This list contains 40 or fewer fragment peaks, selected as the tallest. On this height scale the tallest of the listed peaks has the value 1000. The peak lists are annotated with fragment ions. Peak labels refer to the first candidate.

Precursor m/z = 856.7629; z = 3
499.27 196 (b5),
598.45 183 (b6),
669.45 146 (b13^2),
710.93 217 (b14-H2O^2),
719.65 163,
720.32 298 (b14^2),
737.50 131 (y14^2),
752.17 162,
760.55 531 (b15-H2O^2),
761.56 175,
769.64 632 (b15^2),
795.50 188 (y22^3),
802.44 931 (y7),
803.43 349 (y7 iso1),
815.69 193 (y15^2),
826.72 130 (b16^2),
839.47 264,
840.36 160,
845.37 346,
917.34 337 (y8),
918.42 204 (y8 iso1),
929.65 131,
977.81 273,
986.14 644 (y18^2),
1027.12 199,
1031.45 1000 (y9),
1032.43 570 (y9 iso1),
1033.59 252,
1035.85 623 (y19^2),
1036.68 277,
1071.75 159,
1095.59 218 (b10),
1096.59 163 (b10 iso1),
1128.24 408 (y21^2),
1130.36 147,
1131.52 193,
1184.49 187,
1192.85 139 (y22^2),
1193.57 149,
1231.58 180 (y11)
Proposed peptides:
  AIENAVNNLRGGQTVNDPNAEESR (prob. 99%)
Elemental formula: C103H170N36O41
Calculated mass: 2567.2324 Da
Bonds covered: 11 of 23
Neutral mass: 2567.267 Da
Stretches of unproven order: A1-I2, N4-A5, N7-L9, G11-Q13, P18-R24

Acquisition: Recorded for this sample: organism: Azotobacter chroococcum; strain: NCIMB 8003; material: cells. The protease here was trypsin. The spectra come from Orbitrap Fusion, and fragmentation was by CID. The fragment scans are low resolution (about ±0.5 m/z).